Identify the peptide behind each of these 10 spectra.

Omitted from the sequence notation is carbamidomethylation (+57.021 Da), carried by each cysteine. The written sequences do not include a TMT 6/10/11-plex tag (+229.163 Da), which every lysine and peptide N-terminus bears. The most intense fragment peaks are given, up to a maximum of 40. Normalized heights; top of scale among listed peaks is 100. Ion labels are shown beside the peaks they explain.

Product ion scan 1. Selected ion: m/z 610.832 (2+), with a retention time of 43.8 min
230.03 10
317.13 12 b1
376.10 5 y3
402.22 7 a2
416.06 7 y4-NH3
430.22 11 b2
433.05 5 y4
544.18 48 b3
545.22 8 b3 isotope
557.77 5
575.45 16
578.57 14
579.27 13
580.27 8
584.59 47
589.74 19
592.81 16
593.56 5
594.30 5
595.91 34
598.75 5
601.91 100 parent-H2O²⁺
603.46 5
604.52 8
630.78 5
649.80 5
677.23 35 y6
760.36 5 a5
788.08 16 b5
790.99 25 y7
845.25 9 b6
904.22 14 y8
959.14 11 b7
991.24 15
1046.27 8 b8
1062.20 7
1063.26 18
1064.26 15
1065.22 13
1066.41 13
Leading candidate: SINPFGNSR
Estimated confidence: 0.99
Intensity explained: 52%

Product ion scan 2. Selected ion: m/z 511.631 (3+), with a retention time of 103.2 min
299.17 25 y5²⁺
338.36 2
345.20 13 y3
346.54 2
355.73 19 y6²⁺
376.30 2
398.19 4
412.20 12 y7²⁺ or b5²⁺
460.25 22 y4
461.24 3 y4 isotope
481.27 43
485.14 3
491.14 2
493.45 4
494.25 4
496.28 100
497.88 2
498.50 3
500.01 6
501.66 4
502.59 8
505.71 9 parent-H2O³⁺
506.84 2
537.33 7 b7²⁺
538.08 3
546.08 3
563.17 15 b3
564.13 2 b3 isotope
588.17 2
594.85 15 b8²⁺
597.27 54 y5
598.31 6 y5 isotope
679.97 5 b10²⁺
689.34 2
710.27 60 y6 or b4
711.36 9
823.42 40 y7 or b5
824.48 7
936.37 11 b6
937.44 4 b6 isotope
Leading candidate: AVYFILHDGLR
Estimated confidence: 0.99
Intensity explained: 60%; From protein: Nischarin (Nisch, Q80TM9); Protein positions: 1275-1285

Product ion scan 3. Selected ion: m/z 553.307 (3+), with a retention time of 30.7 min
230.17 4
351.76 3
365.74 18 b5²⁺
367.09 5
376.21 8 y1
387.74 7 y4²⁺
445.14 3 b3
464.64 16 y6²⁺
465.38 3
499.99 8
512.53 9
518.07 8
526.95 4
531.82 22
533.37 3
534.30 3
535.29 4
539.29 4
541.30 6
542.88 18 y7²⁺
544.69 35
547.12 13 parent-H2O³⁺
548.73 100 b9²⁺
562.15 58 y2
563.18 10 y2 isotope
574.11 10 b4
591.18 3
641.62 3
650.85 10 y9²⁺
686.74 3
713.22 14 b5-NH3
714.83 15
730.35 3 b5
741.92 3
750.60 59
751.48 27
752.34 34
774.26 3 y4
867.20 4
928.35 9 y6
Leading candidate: GASERPGPDWK
Estimated confidence: 0.99
Intensity explained: 52%; From protein: Microtubule cross-linking factor 2 (Mtcl2, E1U8D0); Protein positions: 1033-1043

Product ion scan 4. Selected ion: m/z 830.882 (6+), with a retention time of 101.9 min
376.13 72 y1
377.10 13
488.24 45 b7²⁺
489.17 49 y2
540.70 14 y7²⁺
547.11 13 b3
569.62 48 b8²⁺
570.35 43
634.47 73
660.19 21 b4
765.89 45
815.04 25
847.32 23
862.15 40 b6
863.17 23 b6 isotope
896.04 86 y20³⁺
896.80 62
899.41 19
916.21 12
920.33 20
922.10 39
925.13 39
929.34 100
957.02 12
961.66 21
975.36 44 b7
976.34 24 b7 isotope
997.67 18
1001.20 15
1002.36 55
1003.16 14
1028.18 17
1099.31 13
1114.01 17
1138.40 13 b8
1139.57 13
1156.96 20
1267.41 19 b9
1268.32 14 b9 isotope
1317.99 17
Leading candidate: FVAISDLYEPIDDGSESQVFCSCSYDATTHFETTCNDIK
Estimated confidence: 0.90
Intensity explained: 41%; From protein: Rab GDP dissociation inhibitor alpha (Gdi1, P50396); Protein positions: 380-418

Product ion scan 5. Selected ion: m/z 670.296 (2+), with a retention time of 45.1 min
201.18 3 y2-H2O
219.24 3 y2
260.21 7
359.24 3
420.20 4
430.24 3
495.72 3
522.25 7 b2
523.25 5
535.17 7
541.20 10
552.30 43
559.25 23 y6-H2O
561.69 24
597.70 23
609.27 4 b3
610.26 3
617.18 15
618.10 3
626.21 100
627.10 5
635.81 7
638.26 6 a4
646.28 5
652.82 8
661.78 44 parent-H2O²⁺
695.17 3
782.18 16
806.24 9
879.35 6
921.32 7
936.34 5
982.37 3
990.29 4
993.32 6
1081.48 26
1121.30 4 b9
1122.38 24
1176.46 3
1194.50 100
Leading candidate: YESGPDGGEEA
Estimated confidence: 0.90
Intensity explained: 16%; From protein: Kinesin light chain 1 (Klc1, O88447); Protein positions: 531-541

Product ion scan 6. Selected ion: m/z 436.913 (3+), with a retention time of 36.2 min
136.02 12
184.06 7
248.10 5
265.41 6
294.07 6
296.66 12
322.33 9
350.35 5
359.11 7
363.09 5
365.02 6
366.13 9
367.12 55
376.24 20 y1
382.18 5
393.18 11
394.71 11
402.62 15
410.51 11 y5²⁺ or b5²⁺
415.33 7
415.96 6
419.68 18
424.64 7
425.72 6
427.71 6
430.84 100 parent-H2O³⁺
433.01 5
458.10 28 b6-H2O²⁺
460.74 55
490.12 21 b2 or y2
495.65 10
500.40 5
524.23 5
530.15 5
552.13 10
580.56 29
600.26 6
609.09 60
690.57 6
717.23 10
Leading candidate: EMLDTNK
Estimated confidence: 0.85
Intensity explained: 29%; From protein: AP-3 complex subunit beta-2 (Ap3b2, Q9JME5); Protein positions: 44-50

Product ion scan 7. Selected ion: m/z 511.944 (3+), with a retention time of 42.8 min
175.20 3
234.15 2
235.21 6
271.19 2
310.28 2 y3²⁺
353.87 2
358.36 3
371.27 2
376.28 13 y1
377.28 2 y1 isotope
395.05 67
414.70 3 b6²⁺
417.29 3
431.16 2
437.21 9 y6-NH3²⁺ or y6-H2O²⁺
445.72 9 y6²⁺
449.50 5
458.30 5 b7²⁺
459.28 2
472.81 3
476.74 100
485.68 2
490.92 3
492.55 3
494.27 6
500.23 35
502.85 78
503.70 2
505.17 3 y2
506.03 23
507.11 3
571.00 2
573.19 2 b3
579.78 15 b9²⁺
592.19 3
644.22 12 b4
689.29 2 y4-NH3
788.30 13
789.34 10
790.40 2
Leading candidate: DVEAPSSNEK
Estimated confidence: 0.90
Intensity explained: 17%; From protein: NPC intracellular cholesterol transporter 1 (Npc1, O35604); Protein positions: 162-171

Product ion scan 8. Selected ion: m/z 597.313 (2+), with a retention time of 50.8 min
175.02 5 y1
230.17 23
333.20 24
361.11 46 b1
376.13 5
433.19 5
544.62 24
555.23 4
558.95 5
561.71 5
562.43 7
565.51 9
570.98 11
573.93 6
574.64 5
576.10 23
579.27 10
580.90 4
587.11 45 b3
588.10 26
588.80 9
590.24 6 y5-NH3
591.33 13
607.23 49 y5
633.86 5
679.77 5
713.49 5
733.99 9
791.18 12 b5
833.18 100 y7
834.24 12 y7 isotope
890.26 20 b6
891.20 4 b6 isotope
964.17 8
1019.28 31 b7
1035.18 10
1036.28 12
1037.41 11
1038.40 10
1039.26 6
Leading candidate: MPEFGVER
Estimated confidence: 0.99
Intensity explained: 52%; From protein: Evolutionarily conserved signaling intermediate in Toll pathway, mitochondrial (Ecsit, Q9QZH6); Protein positions: 117-124

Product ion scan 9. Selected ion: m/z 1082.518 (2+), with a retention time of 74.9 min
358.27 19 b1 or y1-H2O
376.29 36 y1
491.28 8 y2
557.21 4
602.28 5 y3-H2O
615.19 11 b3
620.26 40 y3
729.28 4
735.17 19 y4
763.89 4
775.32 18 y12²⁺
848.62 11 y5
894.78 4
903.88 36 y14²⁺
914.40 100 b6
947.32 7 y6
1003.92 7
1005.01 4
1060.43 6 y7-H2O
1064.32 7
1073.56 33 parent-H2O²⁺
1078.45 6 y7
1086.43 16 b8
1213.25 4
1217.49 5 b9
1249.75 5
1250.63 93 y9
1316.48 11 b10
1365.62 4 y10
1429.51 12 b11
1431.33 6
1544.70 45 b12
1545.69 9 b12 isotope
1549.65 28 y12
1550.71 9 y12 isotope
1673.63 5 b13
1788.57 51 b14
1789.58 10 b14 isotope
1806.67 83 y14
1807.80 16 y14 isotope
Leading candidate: QPCPSDGDMVIDEDK
Estimated confidence: 0.99
Intensity explained: 94%; From protein: PC4 and SFRS1-interacting protein (Psip1, Q99JF8); Protein positions: 201-215

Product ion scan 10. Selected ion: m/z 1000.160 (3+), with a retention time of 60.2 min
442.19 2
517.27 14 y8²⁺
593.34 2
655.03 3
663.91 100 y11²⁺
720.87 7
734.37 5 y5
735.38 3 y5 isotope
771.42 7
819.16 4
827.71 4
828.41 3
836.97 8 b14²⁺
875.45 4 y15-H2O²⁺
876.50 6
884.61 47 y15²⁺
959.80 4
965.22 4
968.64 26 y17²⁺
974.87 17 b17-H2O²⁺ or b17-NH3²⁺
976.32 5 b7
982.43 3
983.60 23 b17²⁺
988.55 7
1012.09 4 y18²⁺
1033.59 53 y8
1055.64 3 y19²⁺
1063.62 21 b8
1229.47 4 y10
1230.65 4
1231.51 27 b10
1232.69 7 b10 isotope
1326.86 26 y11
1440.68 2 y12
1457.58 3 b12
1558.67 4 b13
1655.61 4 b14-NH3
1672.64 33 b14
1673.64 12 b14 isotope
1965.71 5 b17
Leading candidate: QENSSNSSPAPETNPPVPSDGTEAK
Estimated confidence: 0.90
Intensity explained: 88%; From protein: B-cell CLL/lymphoma 7 protein family member A (Bcl7a, Q9CXE2); Protein positions: 107-131

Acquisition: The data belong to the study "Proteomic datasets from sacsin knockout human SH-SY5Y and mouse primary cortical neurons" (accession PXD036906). Sample source (organism): Mus musculus. Protein digestion was performed with trypsin. Precursors were fragmented using CID. Low-resolution MS/MS; allow 0.5 m/z on fragment masses.